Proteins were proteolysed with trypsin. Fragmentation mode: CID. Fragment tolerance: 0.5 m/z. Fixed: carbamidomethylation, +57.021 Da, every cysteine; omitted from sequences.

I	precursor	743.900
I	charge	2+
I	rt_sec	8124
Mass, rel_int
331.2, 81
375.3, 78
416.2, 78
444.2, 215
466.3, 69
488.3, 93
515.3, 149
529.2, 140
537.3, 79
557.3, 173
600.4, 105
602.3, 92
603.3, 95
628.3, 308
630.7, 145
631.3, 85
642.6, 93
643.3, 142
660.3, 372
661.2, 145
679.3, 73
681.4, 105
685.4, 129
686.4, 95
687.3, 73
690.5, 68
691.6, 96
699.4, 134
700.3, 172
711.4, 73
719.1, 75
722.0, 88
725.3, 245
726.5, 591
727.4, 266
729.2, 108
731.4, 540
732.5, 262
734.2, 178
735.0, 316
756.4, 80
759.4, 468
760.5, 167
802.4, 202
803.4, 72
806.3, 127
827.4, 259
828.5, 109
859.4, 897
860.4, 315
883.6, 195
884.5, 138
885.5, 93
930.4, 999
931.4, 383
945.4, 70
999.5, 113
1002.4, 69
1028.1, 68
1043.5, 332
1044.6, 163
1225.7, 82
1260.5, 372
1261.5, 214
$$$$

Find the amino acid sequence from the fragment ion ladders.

Given a precursor m/z of 743.900 and a charge of 2+, the neutral mass equals 1485.785 Da.

y fragments, read from the C-terminus, starting with one water and one proton (19.018):
y(n) 375.3: +356.3 = unidentified residues
y(n) 488.3: +113.0 = L/I
y(n) 603.3: +115.0 = D
y(n) 660.3: +57.0 = G
y(n) 731.4: +71.1 = A
y(n) 802.4: +71.0 = A
y(n) 859.4: +57.0 = G
y(n) 930.4: +71.0 = A
y(n) 1043.5: +113.1 = L/I
y(n) 1260.5: +217.0 = a gap (could be C(+57.02) + G, in either order)
Last y ion to MH+: 226.3 = a gap (could be E + P, or L/I + L/I, in either order)

b series, reading in from the N-terminus, initial value a proton (1.007):
b(n) 444.2: +443.2 = unidentified residues
b(n) 557.3: +113.1 = L/I
b(n) 628.3: +71.0 = A
b(n) 685.4: +57.1 = G
b(n) 756.4: +71.0 = A
b(n) 827.4: +71.0 = A
b(n) 999.5: +172.1 = a gap (could be A + T, or D + G, in either order)
b(n) 1225.7: +226.2 = a gap (could be E + P, or L/I + L/I, in either order)
Step from the last b ion to MH+ less water: 243.1 = a gap (could be D + K/Q, or E + N, or G + W, or R + S, in either order)

Joining the ladders at b 1225.7 and y 375.3: 113.2 = L/I

Together the steps give [226.3 Da][217.0 Da]LAGAAGDLL[243.1 Da], with each open stretch written as its mass. Each L may be isoleucine.

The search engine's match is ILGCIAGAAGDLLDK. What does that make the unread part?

226.3 Da is IL, whose residues add up to 226.168.
217.0 Da is GC(+57.02), whose residues add up to 217.052.
243.1 Da is DK, whose residues add up to 243.122.
Its calculated mass is 1485.786 Da, and the precursor gives 1485.785.

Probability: 99%
Peak assignments: 930.4 y10; 859.4 y9; 731.4 y7; 931.4 y10+i; 1260.5 y13; 660.3 y6; 1043.5 y11; 735.0 precursor-18^2; 860.4 y9+i; 628.3 b6; 732.5 y7+i; 827.4 b9; 444.2 b4; 1261.5 y13+i; 802.4 y8; 557.3 b5; 1044.6 y11+i; 661.2 y6+i; 630.7 y13^2; 643.3 y6-17; 529.2 a5; 685.4 b7; 999.5 b11; 828.5 b9+i; 600.4 a6; 603.3 y5; 488.3 y4; 602.3 y12^2; 1225.7 b13; 756.4 b8; 375.3 y3; 416.2 a4; 803.4 y8+i